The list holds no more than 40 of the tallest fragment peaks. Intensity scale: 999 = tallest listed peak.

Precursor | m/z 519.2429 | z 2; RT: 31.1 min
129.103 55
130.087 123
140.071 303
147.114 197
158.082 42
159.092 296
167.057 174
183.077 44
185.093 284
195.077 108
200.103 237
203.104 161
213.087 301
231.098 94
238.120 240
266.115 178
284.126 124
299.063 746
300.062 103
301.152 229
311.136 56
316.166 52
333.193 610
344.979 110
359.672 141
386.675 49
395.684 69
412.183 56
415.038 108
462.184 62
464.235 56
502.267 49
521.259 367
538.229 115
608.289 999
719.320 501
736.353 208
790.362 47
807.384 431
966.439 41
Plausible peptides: {"ETAQSGMWK": "99%"}
Molecular formula: C44H68N12O15S; Theoretical neutral mass: 1036.4648 Da; Precursor error: +6.2 ppm; Source protein: Aspartate beta-hydroxylase domain-containing protein 1 (ASPHD1, Q5U4P2); Residues: 19-27; Protein's organism: Homo sapiens; Precursor neutral mass: 1036.471 Da; Stretches of unproven order: E1-T2
Annotated peaks:
608.289: y5
333.193: y2
719.320: y6-17
807.384: y7
521.259: y4
213.087: b2-18
159.092: imm. W
200.103: internal AQ
301.152: internal TAQ
736.353: y6
147.114: y1
203.104: a2
359.672: y6-18^2
284.126: b3-18
130.087: y1-17
231.098: b2
395.684: y7-17^2
462.184: internal SGMW
464.235: y3
412.183: b4-18
129.103: y1-18
316.166: y2-17
790.362: y7-17

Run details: The sample derives from Homo sapiens. For digestion, trypsin was used. Fragmentation method: HCD.